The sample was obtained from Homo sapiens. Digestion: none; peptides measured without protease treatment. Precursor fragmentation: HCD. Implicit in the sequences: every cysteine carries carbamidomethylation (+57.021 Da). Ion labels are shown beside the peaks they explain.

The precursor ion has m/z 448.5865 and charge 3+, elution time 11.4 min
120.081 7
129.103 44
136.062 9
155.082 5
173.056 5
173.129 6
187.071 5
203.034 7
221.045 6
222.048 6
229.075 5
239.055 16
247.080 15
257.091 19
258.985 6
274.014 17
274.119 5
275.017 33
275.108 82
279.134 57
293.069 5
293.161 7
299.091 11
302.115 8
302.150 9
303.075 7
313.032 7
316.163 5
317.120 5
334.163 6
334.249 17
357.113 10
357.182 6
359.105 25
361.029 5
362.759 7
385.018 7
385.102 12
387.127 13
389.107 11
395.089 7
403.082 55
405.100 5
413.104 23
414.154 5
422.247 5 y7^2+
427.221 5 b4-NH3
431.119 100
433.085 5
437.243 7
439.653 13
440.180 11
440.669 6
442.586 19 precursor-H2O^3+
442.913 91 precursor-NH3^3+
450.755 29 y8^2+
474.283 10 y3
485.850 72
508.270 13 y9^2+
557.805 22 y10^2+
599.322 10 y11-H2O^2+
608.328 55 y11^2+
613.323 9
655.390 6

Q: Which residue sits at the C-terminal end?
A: Residue: arginine (R).

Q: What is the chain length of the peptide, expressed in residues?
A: 12 residues long.

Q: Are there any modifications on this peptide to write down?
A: No, none.

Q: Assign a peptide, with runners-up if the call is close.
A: KTVDGPSGKLWR (prob. 99%)

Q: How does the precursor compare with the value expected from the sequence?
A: Since the calculated m/z is 448.5859, the error works out to +1.4 ppm.

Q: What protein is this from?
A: Glyceraldehyde-3-phosphate dehydrogenase (GAPDH, P04406), residues 186 to 197.